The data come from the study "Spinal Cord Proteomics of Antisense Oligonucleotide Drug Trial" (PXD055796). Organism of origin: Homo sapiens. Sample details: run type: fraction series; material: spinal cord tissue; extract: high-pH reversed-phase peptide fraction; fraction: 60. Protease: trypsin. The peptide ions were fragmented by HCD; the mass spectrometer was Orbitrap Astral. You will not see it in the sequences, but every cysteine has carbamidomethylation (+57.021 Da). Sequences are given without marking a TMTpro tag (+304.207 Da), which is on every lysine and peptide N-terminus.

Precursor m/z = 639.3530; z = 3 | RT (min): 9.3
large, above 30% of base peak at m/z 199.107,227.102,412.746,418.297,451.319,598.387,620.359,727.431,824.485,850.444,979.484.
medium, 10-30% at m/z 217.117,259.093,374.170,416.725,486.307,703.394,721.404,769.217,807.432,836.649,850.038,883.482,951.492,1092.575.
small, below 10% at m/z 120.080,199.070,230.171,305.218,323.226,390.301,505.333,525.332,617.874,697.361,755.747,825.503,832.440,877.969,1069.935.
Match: ISDTEELPEFK - 0.99
PTMs: only the fixed ones | Precursor mass error: -3.3 ppm | Backbone bonds with an ion: 10 of 10 | Source protein: Phosphorylase b kinase regulatory subunit beta (PHKB, Q93100) | Protein's organism: Homo sapiens
Peak identities: 120.080 -> imm(F); 199.107 -> internal PE-CO; 227.102 -> internal PE; 259.093 -> internal EE; 374.170 -> internal PEF; 390.301 -> a1; 412.746 -> y4^2+; 418.297 -> b1; 451.319 -> y1; 505.333 -> b2; 598.387 -> y2; 620.359 -> b3; 697.361 -> y9-H2O^2+; 703.394 -> b4-H2O; 721.404 -> b4; 727.431 -> y3; 824.485 -> y4; 832.440 -> b5-H2O; 850.444 -> b5; 951.492 -> a6; 979.484 -> b6; 1092.575 -> b7